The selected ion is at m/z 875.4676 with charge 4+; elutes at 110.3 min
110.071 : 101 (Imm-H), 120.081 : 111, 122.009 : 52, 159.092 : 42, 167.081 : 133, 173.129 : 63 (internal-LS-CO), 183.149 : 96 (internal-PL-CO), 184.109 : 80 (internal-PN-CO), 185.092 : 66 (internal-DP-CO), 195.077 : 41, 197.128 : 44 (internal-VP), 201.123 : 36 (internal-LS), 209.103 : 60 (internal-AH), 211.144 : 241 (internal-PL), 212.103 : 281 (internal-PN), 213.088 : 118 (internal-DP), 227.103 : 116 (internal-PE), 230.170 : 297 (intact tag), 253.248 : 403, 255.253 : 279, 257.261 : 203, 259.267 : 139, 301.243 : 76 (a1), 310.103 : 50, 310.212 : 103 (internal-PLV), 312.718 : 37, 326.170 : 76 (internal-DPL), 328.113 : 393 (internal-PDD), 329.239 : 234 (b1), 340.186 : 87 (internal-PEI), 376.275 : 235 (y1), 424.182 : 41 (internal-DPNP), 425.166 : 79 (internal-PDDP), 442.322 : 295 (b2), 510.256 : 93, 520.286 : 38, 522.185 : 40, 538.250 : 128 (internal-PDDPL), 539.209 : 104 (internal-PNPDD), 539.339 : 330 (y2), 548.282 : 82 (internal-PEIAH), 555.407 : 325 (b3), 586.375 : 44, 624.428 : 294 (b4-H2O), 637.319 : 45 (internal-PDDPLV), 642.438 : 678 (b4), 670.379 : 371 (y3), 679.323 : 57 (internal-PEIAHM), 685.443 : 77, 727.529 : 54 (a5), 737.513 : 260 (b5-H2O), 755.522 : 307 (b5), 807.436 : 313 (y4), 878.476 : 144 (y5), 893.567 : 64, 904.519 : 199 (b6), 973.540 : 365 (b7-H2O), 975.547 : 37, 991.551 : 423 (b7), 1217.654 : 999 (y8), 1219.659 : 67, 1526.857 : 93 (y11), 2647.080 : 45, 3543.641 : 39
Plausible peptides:
  [+229.1629]-VLLSIC[+45.9877]SLLTDPNPDDPLVPEIAHMYK[+229.1629] with an M+1 precursor (prob. 0.75)
  [+229.1629]-VLLSIC[+45.9877]SLLTDPN[+0.9840]PDDPLVPEIAHMYK[+229.1629] (prob. 0.15)
  anything else (prob. 0.10)
A deamidated peptide is hard to tell from a heavier isotope of the unmodified one.

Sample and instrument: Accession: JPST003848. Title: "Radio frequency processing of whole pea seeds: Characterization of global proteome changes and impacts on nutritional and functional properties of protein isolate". Organism(s): Lathyrus oleraceus subsp. oleraceus. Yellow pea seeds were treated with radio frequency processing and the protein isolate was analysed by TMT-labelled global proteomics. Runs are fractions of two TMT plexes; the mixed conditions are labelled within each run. The peptides come from proteins digested with trypsin. The data come from Q Exactive.